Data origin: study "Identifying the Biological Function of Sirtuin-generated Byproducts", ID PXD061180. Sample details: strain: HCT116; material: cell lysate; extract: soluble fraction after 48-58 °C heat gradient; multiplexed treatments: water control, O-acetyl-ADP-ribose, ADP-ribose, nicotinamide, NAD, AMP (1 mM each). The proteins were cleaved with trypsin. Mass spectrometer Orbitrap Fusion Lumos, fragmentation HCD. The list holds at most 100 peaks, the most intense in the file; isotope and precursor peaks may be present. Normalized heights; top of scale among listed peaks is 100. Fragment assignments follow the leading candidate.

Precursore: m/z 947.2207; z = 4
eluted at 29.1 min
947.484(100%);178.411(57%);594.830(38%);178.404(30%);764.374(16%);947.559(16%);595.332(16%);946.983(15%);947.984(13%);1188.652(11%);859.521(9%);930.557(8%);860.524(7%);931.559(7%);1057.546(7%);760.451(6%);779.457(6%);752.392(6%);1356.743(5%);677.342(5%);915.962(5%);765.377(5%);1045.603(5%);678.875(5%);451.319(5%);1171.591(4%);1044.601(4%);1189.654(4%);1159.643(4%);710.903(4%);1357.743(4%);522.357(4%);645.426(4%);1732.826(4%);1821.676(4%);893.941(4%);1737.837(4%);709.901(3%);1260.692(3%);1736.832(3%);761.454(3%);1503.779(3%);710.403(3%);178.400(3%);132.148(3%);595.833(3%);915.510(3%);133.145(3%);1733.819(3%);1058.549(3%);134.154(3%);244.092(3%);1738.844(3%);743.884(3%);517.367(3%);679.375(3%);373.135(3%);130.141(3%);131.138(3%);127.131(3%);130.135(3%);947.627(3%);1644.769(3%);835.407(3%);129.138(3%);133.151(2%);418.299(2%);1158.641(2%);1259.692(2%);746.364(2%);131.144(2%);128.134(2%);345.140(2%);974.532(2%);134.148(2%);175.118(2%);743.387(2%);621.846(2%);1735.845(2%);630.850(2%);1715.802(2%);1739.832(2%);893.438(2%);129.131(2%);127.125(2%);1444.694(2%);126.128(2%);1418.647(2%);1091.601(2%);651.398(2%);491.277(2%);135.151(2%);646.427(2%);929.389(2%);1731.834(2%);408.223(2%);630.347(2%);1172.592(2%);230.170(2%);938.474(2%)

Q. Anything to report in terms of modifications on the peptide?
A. Yes, it has a TMTpro tag on the N-terminus and a TMTpro tag on K34.

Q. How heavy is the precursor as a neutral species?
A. 3784.854 Da [(m/z − 1.00728) × 4].

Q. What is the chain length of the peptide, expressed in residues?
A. The peptide has 34 residues.

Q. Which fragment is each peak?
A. 126.13 is reporter ion, 127.13 is reporter ion, 127.13 is reporter ion, 128.13 is reporter ion, 129.13 is reporter ion, 129.14 is reporter ion, 130.14 is reporter ion, 130.14 is reporter ion, 131.14 is reporter ion, 131.14 is reporter ion, 132.15 is reporter ion, 133.15 is reporter ion, 133.15 is reporter ion, 134.15 is reporter ion, 134.15 is reporter ion, 135.15 is reporter ion, 244.09 is int GDA, 345.14 is int ATGD, 408.22 is int PPVN, 451.32 is y1, 491.28 is b2, 522.36 is y2, 594.83 is y9++, 595.33 is y9++ iso1, 595.83 is y9++ iso2, 630.35 is y10++, 630.85 is y10++ iso1, 651.40 is y3, 677.34 is b4, 678.88 is y11++, 679.38 is y11++ iso1, 746.36 is b5-H2O, 764.37 is b5, 765.38 is b5 iso1, 779.46 is y5, 1057.55 is b8, 1058.55 is b8 iso1, 1091.60 is y8, 1171.59 is b9, 1172.59 is b9 iso1, 1188.65 is y9, 1189.65 is y9 iso1, 1259.69 is y10, 1260.69 is y10 iso1, 1356.74 is y11, 1357.74 is y11 iso1, 1444.69 is b12, 1644.77 is b14, 1715.80 is b15

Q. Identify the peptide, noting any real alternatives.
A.
- [TMTpro]-GEGESPPVNGTDEAAGATGDAIEPAPPSQGAEAK[TMTpro] - 99%